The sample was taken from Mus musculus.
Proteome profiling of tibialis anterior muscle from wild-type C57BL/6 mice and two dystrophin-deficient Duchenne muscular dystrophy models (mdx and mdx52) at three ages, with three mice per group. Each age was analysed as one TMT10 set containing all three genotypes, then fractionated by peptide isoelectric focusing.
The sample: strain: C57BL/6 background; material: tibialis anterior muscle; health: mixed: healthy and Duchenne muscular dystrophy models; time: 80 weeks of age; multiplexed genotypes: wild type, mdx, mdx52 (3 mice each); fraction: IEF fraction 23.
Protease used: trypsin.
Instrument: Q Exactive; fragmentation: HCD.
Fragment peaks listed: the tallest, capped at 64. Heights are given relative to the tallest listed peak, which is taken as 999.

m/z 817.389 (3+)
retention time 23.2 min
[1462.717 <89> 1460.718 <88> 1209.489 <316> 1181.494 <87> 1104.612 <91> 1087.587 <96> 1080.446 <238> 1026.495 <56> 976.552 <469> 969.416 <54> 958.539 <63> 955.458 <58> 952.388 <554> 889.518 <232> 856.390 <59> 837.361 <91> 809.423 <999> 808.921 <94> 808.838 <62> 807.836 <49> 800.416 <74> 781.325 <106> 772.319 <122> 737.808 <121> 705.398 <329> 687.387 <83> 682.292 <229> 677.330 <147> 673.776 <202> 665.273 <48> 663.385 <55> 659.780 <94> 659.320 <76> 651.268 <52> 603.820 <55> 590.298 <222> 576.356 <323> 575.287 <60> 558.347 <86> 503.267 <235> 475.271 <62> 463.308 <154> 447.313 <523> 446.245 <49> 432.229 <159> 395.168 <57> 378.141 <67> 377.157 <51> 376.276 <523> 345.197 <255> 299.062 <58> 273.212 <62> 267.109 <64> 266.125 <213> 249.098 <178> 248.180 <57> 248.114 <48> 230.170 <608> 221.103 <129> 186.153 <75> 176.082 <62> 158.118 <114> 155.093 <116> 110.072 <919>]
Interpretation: [TMT6plex]-N[Deamidated]SASSC[Carbamidomethyl]DQEHQSALEEAK[TMT6plex] - 99%
PTMs: a TMT 6/10/11-plex tag on the N-terminus, deamidation on N1, carbamidomethylation on C6 and a TMT 6/10/11-plex tag on K18; Formula: C93[13C]8H162N26[15N]2O40S; Calculated monoisotopic mass: 2449.1433 Da; Share of listed intensity explained: 71%; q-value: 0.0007; Protein: SPARC-related modular calcium-binding protein 2 (Smoc2, Q8CD91); Species: Mus musculus; Precursor neutral mass: 2449.145 Da
Annotated peaks:
[1462.717 <89>[n/a] 1460.718 <88>[n/a] 1209.489 <316>[b9+] 1181.494 <87>[a9+] 1104.612 <91>[y8+] 1087.587 <96>[y8-NH3+] 1080.446 <238>[b8+] 1026.495 <56>[n/a] 976.552 <469>[y7+] 969.416 <54>[n/a] 958.539 <63>[y7-H2O+] 955.458 <58>[n/a] 952.388 <554>[b7+] 889.518 <232>[y6+] 856.390 <59>[n/a] 837.361 <91>[b6+] 809.423 <999>[n/a] 808.921 <94>[n/a] 808.838 <62>[n/a] 807.836 <49>[b13-H2O++] 800.416 <74>[n/a] 781.325 <106>[b12++] 772.319 <122>[b12-H2O++] 737.808 <121>[b11++] 705.398 <329>[y4+] 687.387 <83>[y4-H2O+] 682.292 <229>[n/a] 677.330 <147>[b5+] 673.776 <202>[b10++] 665.273 <48>[n/a] 663.385 <55>[n/a] 659.780 <94>[n/a] 659.320 <76>[b5-H2O+] 651.268 <52>[n/a] 603.820 <55>[n/a] 590.298 <222>[b4+] 576.356 <323>[y3+] 575.287 <60>[n/a] 558.347 <86>[y3-H2O+] 503.267 <235>[b3+] 475.271 <62>[a3+] 463.308 <154>[n/a] 447.313 <523>[y2+] 446.245 <49>[n/a] 432.229 <159>[b2+] 395.168 <57>[internal QEH] 378.141 <67>[n/a] 377.157 <51>[internal QEH-H2O] 376.276 <523>[y1+] 345.197 <255>[b1+] 299.062 <58>[n/a] 273.212 <62>[n/a] 267.109 <64>[internal EH] 266.125 <213>[internal HQ] 249.098 <178>[internal EH-H2O] 248.180 <57>[n/a] 248.114 <48>[n/a] 230.170 <608>[tag ion] 221.103 <129>[n/a] 186.153 <75>[n/a] 176.082 <62>[n/a] 158.118 <114>[n/a] 155.093 <116>[n/a] 110.072 <919>[immonium H]]